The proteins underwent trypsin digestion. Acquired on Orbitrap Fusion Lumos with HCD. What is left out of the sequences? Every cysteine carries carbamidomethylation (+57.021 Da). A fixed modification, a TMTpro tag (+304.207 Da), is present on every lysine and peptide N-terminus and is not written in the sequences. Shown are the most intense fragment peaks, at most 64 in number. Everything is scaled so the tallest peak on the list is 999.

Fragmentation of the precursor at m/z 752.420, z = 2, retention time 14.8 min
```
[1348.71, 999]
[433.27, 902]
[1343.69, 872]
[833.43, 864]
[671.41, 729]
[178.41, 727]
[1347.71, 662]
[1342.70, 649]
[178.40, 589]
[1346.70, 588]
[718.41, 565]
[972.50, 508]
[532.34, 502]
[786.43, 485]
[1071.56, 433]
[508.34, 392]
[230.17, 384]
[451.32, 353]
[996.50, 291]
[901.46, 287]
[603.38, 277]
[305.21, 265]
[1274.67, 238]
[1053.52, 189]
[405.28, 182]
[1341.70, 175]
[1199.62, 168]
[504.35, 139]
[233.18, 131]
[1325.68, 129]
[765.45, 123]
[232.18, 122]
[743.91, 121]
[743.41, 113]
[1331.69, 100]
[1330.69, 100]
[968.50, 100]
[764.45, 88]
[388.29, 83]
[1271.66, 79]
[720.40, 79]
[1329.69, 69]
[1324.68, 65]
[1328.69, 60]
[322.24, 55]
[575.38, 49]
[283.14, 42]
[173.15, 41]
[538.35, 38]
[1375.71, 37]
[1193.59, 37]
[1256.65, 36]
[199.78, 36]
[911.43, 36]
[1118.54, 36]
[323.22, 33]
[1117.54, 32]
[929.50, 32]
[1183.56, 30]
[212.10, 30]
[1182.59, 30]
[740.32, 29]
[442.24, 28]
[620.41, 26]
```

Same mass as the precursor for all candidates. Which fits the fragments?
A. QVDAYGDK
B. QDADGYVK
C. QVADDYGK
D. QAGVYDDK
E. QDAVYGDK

The peptide is QVADDYGK (C). b and y ions that find a matching peak: 8 for A, 4 for B, 14 for C, 4 for D and 6 for E.

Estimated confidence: very strong, 99%
Peak assignments: tag ion (305.21); a1 (405.28); b1 (433.27); y1 (451.32); a2 (504.35); y2 (508.34); b2 (532.34); a3 (575.38); b3 (603.38); y3 (671.41); b4 (718.41); precursor-H2O++ (743.41); precursor-NH3++ (743.91); y4 (786.43); b5 (833.43); y5 (901.46); a6 (968.50); y6 (972.50); b6 (996.50); b7 (1053.52); y7 (1071.56)